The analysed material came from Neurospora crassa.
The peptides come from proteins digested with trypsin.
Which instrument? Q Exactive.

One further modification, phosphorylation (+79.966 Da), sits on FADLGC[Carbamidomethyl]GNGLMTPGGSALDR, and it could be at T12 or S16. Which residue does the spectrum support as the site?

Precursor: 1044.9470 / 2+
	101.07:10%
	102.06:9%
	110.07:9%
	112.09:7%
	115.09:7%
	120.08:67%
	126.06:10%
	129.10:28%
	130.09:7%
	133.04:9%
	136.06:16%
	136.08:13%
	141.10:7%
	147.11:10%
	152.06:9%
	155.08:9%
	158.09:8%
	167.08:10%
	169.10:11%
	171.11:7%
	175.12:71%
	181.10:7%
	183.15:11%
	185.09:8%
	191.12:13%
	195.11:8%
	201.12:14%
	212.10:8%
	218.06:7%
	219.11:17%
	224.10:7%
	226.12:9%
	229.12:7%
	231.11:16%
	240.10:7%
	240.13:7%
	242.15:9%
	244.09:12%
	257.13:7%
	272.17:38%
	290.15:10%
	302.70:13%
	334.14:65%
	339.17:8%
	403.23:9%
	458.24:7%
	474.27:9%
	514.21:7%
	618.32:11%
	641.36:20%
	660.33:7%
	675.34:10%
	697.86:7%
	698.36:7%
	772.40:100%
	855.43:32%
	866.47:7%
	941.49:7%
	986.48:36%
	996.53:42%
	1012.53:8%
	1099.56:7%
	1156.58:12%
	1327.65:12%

Putting the modification on T12 matches y6 at 618.32, y7 at 675.34 and y8 at 772.40; putting it on S16 does not. The modified residue is T12: FADLGC[Carbamidomethyl]GNGLMT[Phospho]PGGSALDR.

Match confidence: 99%
Marked peaks: 175.12 [y1]; 290.15 [y2]; 403.23 [y3]; 474.27 [y4]; 618.32 [y6]; 675.34 [y7]; 772.40 [y8]; 219.11 [b2]; 334.14 [b3]; 158.09 [y1-NH3]; 855.43 [y9-H3PO4]; 986.48 [y10-H3PO4]; 1099.56 [y11-H3PO4]; 1156.58 [y12-H3PO4]; 1327.65 [y14-H3PO4]; 191.12 [a2]; 155.08 [internal PG]; 171.11 [internal LG]; 201.12 [internal DL-CO]; 212.10 [internal PGG]; 218.06 [internal GC[Carbamidomethyl]]; 229.12 [internal DL]; 112.09 [immonium R-NH3]; 120.08 [immonium F]; 133.04 [immonium C(cam)]